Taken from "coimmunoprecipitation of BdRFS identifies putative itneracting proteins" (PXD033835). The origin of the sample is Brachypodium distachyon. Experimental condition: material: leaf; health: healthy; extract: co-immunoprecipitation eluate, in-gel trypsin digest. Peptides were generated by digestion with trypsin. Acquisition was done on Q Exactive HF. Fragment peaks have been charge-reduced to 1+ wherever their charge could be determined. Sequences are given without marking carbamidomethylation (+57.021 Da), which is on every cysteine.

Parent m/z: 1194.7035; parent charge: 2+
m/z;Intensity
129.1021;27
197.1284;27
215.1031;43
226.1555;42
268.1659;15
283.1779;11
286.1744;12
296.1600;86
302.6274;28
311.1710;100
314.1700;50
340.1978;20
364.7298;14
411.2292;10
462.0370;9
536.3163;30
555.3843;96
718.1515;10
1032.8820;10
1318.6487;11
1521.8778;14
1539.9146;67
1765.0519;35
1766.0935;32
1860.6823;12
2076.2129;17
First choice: (ac)-ATVPVNPKPFLNNLTGKPVIVK (confidence 0.90)
Molecular formula: C112H186N28O29; Error: -0.7 ppm; Bonds covered: 6 of 21; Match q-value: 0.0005
Peak identities: [(555.38, "y5"), (1539.91, "y14"), (1765.05, "y16"), (215.10, "b2"), (314.17, "b3"), (411.23, "b4"), (129.10, "y1-H2O"), (296.16, "b3-H2O"), (286.17, "a3"), (197.13, "VP internal"), (226.16, "PK internal"), (283.18, "GKP internal"), (311.17, "PVN internal"), (340.20, "NPK internal"), (536.32, "PVNPK internal")]